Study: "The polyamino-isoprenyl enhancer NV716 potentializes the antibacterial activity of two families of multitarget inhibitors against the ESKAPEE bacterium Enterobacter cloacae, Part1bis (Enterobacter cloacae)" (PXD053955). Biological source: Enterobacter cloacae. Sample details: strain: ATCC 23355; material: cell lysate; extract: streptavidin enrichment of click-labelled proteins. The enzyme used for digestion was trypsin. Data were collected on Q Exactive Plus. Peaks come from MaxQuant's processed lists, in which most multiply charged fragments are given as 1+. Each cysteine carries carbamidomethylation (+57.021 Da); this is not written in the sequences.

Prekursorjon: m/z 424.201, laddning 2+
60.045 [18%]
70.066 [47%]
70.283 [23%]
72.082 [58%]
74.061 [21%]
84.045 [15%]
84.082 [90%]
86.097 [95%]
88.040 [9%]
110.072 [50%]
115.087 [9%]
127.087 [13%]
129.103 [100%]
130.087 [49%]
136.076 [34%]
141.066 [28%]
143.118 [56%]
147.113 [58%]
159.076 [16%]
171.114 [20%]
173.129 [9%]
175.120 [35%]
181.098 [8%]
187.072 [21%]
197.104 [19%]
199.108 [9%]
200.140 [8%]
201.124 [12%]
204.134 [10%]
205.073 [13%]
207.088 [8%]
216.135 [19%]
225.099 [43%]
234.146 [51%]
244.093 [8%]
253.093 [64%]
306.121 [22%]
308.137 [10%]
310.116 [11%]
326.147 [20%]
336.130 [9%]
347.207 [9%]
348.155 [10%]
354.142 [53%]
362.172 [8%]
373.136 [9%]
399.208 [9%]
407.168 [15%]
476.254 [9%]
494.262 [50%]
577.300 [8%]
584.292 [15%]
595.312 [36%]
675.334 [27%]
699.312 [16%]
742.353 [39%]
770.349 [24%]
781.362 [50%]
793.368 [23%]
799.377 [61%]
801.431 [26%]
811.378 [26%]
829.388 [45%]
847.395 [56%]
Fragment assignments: [(147.11, "y1"), (234.15, "y2"), (494.26, "y4"), (595.31, "y5"), (253.09, "b2"), (354.14, "b3"), (129.10, "y1-H2O"), (130.09, "y1-NH3"), (216.14, "y2-H2O"), (476.25, "y4-H2O"), (577.30, "y5-H2O"), (336.13, "b3-H2O"), (88.04, "a1"), (225.10, "a2"), (326.15, "a3"), (847.40, "p"), (348.16, "internal PYS"), (362.17, "internal TPY"), (60.05, "imm S"), (70.07, "imm P"), (74.06, "imm T"), (84.08, "imm K-NH3"), (110.07, "imm H"), (136.08, "imm Y")]
Candidate: [Formyl]-SHTPYSK, probability 0.45; else S[Formyl]HTPYSK, probability 0.40
Positional isomers that this scan does not fully resolve.
Protein: Cytidine deaminase (cdd, A0AA42QXZ8) | Position in protein: 202-208 | Protein's organism: Enterobacter cloacae